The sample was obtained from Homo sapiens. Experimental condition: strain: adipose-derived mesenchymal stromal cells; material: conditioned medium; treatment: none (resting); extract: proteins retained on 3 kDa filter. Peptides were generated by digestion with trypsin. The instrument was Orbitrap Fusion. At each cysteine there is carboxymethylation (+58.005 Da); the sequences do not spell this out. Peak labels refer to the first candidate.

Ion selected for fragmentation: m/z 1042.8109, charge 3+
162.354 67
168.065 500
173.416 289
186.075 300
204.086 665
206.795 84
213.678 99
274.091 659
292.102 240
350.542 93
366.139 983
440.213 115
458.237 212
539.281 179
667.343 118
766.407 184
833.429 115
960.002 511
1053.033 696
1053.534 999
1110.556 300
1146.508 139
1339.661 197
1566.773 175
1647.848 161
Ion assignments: no assignments
Call: not identified